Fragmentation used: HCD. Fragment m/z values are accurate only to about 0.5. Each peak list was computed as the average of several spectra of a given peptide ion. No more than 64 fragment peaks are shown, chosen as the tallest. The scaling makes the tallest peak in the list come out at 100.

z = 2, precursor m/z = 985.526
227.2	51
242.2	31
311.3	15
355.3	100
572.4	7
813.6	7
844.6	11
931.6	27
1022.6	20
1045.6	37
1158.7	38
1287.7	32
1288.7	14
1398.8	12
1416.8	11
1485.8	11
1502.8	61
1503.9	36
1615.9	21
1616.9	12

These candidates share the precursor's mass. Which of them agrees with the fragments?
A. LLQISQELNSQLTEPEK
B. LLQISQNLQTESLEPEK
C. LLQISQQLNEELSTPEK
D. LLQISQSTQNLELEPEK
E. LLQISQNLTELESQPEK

A, which is LLQISQELNSQLTEPEK.

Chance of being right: 99%
Fragment matches: b2 (227.2), b3 (355.3), y7 (844.6), y8 (931.6), b9-NH3 (1022.6), y9 (1045.6), y10 (1158.7), y11 (1287.7), y11 13C (1288.7), y12-NH3 (1398.8), y13-NH3 (1485.8), y13 (1502.8), y13 13C (1503.9), y14 (1615.9), y14 13C (1616.9)